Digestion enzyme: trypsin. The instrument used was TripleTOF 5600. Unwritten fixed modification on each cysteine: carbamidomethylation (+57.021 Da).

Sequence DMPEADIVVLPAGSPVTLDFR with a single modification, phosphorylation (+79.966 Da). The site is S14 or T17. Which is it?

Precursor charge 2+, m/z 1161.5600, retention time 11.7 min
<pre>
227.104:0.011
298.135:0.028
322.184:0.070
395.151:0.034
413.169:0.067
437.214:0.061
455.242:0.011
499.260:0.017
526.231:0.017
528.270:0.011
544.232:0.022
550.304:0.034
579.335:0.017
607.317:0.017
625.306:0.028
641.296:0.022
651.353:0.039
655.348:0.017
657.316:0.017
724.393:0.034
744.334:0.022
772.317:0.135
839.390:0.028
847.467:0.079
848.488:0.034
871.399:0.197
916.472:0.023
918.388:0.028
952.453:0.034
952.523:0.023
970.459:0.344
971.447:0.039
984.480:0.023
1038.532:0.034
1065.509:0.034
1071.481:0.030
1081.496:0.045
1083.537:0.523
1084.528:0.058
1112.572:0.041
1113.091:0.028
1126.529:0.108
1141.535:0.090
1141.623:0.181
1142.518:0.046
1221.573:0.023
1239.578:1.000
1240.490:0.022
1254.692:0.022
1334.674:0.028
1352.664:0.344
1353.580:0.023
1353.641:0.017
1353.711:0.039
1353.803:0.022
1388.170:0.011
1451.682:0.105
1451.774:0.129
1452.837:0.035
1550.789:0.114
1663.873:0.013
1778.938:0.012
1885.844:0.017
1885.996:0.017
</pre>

The modification sits at S14, so the peptide is DMPEADIVVLPAGS[Phospho]PVTLDFR. On the basis of y5+ at 651.353 and y7+ at 847.467, the site that fits is S14, not T17.

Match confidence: confident, 99%
Identified fragments: 1239.58 (y11+) | 1083.54 (b10+) | 970.46 (b9+) | 1352.66 (y12+) | 871.40 (b8+) | 1141.62 (y11-H3PO4+) | 772.32 (b7+) | 1550.79 (y14+) | 847.47 (y7+) | 322.18 (y2+) | 413.17 (int PEAD) | 437.21 (y3+) | 1142.52 (y10+) | 1112.57 (precursor-H3PO4++) | 651.35 (y5+) | 1452.84 (y14-H3PO4+) | 1065.51 (b10-H2O+) | 952.45 (b9-H2O+) | 1038.53 (y19++) | 550.30 (y4+) | 1071.48 (y9+) | 1334.67 (y12-H2O+) | 916.47 (y8-H3PO4+) | 1221.57 (y11-H2O+) | 1254.69 (y12-H3PO4+) | 1663.87 (y15+) | 1778.94 (y16+) | 227.10 (int PE)